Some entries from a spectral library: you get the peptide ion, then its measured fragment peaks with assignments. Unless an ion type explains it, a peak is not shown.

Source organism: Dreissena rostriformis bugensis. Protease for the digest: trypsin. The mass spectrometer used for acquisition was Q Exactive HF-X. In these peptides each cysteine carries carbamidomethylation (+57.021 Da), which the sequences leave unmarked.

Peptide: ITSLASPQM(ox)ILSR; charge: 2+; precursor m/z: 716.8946
173.129   252 internal SL-CO
175.119   178 y1+
187.144   350 a2+
197.128   263 b2-H2O+
201.123   320 internal SL
215.139   375 b2+
254.150   118 internal SLA-H2O
262.150   169 y2+
272.160   168 internal SLA
284.161   926 b3-H2O+
302.171   282 b3+
373.207   269 y6-H2O++
375.234   132 y3+
397.246   139 b4-H2O+
430.737   297 y7++
474.253   97 y8++
488.320   117 y4+
635.351   87 y5+
796.468   898 y7-CH4SO+
860.466   1000 y7+
883.499   940 y8-CH4SO+
947.498   896 y8+
954.535   718 y9-CH4SO+
1018.533   710 y9+
1067.623   119 y10-CH4SO+
1154.653   391 y11-CH4SO+
1218.655   253 y11+
Probability correct: 99%

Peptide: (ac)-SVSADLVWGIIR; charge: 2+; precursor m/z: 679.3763
159.076   42 internal SA
159.112   38 internal VS-CO
169.097   73 internal VS-H2O
175.119   245 y1+
187.107   54 internal VS
201.123   56 a2+
211.107   539 b2-H2O+
229.118   273 b2+
271.177   102 y2-NH3+
274.103   379 internal SAD
288.159   36 a3+
288.203   219 y2+
298.139   558 b3-H2O+
300.155   34 internal ADL
316.150   243 b3+
357.190   40 internal WGI
359.193   46 a4+
369.177   288 b4-H2O+
373.171   194 internal VSAD
387.187   194 b4+
401.286   81 y3+
441.281   40 y4-NH3+
458.309   490 y4+
484.204   82 b5-H2O+
502.213   416 b5+
615.297   141 b6+
627.360   65 y5-NH3+
644.387   1000 y5+
743.455   540 y6+
856.539   351 y7+
971.566   586 y8+
1042.605   263 y9+
1129.636   368 y10+
Probability correct: 99%

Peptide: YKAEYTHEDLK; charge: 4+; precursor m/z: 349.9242
102.055   74 imm E
110.072   272 imm H
129.102   618 y1-H2O+
130.086   194 y1-NH3+
136.076   1000 imm Y
147.113   255 y1+
173.093   66 internal AE-CO
201.086   51 internal AE
239.113   104 internal TH
242.187   46 y2-H2O+
260.197   349 y2+
267.109   36 internal HE
275.139   38 b2-NH3+
321.166   41 y5++
364.126   40 internal HED-H2O
371.690   38 y6++
375.224   37 y3+
382.136   147 internal HED
483.181   119 internal THED
504.268   67 y4+
641.324   75 y5+
742.368   47 y6+
905.433   33 y7+
Probability correct: 99%

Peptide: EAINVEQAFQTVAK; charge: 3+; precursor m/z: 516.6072
101.071   299 imm Q
102.055   379 a1+
120.081   1000 imm F
129.102   742 y1-H2O+
130.086   219 y1-NH3+
147.113   408 y1+
173.092   124 a2+
186.124   308 internal NV-CO
201.087   145 b2+
201.124   147 y2-NH3+
214.119   143 internal NV
218.150   321 y2+
228.134   346 internal IN
276.135   127 internal FQ
296.160   188 b3-H2O+
299.172   154 internal AIN
317.218   156 y3+
410.203   142 b4-H2O+
418.267   335 y4+
428.216   177 b4+
509.274   307 b5-H2O+
527.282   167 b5+
546.328   237 y5+
693.394   375 y6+
764.431   265 y7+
892.491   145 y8+
Probability correct: 99%

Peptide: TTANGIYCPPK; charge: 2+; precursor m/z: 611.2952
129.102   779 y1-H2O+
130.086   396 y1-NH3+
136.076   279 imm Y
147.113   349 y1+
185.093   408 b2-H2O+
203.101   210 b2+
244.165   168 y2+
256.129   138 b3-H2O+
341.218   1000 y3+
501.250   236 y4+
664.315   258 y5+
834.421   224 y7+
948.454   151 y8+
1019.497   203 y9+
Probability correct: 90%